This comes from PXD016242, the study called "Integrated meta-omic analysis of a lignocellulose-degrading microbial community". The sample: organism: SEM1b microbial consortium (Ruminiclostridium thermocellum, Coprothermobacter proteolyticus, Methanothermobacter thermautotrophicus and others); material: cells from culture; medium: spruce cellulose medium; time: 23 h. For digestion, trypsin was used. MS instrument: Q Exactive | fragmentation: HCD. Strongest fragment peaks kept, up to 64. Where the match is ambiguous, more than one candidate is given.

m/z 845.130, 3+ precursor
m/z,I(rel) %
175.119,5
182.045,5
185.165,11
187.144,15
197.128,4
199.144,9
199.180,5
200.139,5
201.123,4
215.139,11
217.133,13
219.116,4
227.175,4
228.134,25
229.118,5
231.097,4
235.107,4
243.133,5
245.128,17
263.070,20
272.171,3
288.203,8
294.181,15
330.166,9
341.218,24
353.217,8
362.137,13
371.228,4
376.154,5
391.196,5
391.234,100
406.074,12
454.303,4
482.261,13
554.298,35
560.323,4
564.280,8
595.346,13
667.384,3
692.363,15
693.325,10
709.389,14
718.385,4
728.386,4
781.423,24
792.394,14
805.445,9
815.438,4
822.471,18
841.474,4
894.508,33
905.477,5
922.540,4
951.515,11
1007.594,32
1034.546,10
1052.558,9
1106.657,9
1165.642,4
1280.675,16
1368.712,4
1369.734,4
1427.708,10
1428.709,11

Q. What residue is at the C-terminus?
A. Lysine, written K.

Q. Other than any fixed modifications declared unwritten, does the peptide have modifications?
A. Yes - cyclisation to pyroglutamate on the N-terminus and oxidation on M12.

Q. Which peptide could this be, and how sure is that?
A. [-17.0265]-QLKELNIETIDM[+15.9949]VIINLYPFK (prob. 0.99)

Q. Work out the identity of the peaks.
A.
391.23  y3
554.30  y4
894.51  y7
1007.59  y8
228.13  LN internal
781.42  y6
341.22  LNI internal
263.07  DM[+15.9949] internal
822.47  b7
245.13  PF internal
1280.68  b11
692.36  b6-NH3
187.14  TI-CO internal
294.18  y2
709.39  b6
362.14  DM[+15.9949]V internal
482.26  b4
217.13  PF-CO internal
595.35  b5
215.14  TI internal
1428.71  b12 isotope
951.52  b8
1034.55  b9-H2O
1427.71  b12
1106.66  y9
330.17  TID internal
1052.56  b9
805.45  b7-NH3
353.22  b3
199.18  II-CO internal
243.13  EL internal
391.20  NLY internal
376.15  IDM[+15.9949] internal
200.14  LN-CO internal
229.12  ID internal
231.10  ET internal
201.12  ID-CO internal
454.30  IINL internal
1165.64  b10
1368.71  y11
197.13  a2
227.18  II internal
371.23  LKE internal
667.38  y5

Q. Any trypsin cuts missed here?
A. No cut occurred after K3, so the count is 1.

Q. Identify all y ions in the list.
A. y2, y3, y4, y5, y6, y7, y8, y9 and y11.